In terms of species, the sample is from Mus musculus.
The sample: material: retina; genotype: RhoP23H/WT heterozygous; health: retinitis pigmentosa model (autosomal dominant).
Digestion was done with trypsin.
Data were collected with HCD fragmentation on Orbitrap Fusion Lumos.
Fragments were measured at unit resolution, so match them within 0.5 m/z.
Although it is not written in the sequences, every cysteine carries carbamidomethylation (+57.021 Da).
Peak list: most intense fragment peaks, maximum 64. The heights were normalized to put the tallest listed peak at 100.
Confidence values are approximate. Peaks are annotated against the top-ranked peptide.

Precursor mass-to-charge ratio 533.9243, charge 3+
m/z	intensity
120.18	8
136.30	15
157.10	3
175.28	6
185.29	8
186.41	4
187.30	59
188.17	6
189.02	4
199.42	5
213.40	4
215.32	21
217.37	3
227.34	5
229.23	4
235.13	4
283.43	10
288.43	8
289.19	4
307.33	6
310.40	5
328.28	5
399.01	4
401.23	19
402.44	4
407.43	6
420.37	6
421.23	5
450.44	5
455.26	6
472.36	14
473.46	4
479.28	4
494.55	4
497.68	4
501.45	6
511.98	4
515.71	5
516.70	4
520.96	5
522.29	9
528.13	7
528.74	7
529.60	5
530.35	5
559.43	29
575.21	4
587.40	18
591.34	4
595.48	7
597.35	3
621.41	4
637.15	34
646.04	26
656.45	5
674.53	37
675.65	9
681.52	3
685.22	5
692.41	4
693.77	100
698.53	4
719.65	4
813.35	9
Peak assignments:
y1	175.28
y2	288.43
y3	401.23
y4	472.36
y4 13C	473.46
y5	559.43
y6-H2O	656.45
y6	674.53
y6 13C	675.65
y12++	692.41
b7	813.35
Best hit: DTEHSQDLDSALLR, confident, 99%
Modified residues: none; Elemental formula: C65H106N20O27; Bond coverage: 8 of 13; Protein match: Rootletin (Crocc, Q8CJ40); Taxon: Mus musculus; Neutral mass: 1598.751 Da; Order not shown by the fragments: D1-T2, E3-D7